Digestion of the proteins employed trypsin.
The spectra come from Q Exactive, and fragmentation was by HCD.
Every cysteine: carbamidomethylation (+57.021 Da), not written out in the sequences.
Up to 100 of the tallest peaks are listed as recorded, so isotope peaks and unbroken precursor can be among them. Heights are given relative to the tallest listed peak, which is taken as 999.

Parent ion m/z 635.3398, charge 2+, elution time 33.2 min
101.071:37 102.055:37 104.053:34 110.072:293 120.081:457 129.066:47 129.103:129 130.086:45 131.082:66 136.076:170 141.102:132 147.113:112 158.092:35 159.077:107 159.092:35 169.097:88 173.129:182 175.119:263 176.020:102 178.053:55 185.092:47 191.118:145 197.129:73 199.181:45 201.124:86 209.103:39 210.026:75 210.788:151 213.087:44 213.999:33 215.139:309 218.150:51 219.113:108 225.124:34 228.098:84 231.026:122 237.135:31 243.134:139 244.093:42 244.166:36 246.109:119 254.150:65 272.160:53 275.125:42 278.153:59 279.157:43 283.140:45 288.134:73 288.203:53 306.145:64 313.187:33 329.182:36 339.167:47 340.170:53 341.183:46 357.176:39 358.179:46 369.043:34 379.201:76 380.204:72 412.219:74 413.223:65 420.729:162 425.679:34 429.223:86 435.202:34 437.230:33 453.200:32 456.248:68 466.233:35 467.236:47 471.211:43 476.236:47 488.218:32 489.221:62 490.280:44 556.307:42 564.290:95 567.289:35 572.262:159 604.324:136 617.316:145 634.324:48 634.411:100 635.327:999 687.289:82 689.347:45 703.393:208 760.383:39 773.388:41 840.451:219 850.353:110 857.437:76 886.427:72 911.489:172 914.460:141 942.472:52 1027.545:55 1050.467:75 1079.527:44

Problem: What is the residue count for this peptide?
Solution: A total of 12 residues.

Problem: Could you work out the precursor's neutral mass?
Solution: That works out to 1268.665 Da: (m/z − 1.00728) × 2.

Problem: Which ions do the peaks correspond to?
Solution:
175.119: y1+ +R
288.203: y2+ +L
490.280: y4+ +AM
604.324: y5+ +N
703.393: y6+ +V
840.451: y7+ +H
420.729: y7++
911.489: y8+ +A
456.248: y8++
556.307: y10++ +SL
159.077: b2+ +SA
246.109: b3+ +S
567.289: b6+ +LAH
158.092: y1-NH3+
228.098: b3-H2O+
341.183: b4-H2O+
412.219: b5-H2O+
131.082: a2+
254.150: int(ASL-H2O)
272.160: int(ASL)
104.053: imm M
110.072: imm H

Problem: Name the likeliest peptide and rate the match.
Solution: SASLAHVNAMLR
Confidence: secure

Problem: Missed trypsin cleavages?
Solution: No missed sites.

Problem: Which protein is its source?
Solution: Rootletin (A0A1I8IN59), residues 348 to 359; the same sequence is also encoded elsewhere (other genes: 5).

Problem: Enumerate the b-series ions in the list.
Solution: b2, b3 and b6.

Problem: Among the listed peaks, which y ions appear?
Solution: y1, y2, y4, y5, y6, y7, y8 and y10.